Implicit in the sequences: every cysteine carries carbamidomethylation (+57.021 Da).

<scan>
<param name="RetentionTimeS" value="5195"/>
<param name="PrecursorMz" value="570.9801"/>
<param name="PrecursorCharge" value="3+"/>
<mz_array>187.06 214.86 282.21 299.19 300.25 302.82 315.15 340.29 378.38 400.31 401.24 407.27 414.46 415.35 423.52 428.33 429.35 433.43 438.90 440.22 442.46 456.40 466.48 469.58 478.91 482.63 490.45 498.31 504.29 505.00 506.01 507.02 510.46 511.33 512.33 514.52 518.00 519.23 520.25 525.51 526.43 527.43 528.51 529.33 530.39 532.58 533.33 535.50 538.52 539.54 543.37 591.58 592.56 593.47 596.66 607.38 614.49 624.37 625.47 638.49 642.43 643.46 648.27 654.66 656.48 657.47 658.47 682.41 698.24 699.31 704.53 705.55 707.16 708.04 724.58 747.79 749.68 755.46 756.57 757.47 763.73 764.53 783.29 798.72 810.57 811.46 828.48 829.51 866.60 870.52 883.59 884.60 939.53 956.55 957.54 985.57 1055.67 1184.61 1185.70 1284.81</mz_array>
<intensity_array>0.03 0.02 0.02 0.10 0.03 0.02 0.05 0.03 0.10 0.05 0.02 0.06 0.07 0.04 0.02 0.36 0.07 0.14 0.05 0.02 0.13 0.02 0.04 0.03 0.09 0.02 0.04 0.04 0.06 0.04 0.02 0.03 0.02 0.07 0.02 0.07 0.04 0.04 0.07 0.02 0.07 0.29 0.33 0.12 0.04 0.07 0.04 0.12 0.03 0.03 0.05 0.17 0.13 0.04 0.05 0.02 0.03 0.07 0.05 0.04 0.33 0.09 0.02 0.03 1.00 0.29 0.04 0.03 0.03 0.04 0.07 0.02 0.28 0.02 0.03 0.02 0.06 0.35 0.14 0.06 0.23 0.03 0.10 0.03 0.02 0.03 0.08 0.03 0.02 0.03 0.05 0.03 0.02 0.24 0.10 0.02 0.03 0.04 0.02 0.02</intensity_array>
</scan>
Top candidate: NALTEIGEQVEVPLAK 0.99
Mods: none | Theoretical neutral mass: 1709.9200 Da | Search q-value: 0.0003 | Source protein: Trigger factor (tig, Q601G9) | Protein positions: 292-307 | Protein's organism: Mesomycoplasma hyopneumoniae | Neutral mass: 1709.918 Da
Peak annotations:
428.33,y4
527.43,y5
656.48,y6
755.46,y7
378.38,y7++
883.59,y8
442.46,y8++
535.50,y10++
707.16,y13++
763.73,y14++
299.19,b3
400.31,b4
828.48,b8
956.55,b9
478.91,b9++
1055.67,b10
528.51,b10++
1184.61,b11
783.29,b15++
638.49,y6-H2O
433.43,y8-H2O++
282.21,b3-NH3
511.33,b5-H2O
624.37,b6-H2O
642.43,b6 or b12++
429.35,y4 isotope
657.47,y6 isotope
756.57,y7 isotope
829.51,b8 isotope
884.60,y8 isotope
957.54,b9 isotope
1185.70,b11 isotope

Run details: Organisms in this study: Mesomycoplasma hyopneumoniae 232 and Mycoplasma feriruminatoris. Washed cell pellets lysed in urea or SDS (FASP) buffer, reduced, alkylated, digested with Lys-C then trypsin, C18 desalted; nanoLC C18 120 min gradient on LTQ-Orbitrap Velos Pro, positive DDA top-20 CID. The sample: strain: 232; material: cells; medium: Hayflick medium without glucose with 0.5% sodium pyruvate; time: 48 h growth. The protease used was trypsin. Setup: LTQ Orbitrap Velos, CID. The fragment scans are low resolution (about ±0.5 m/z).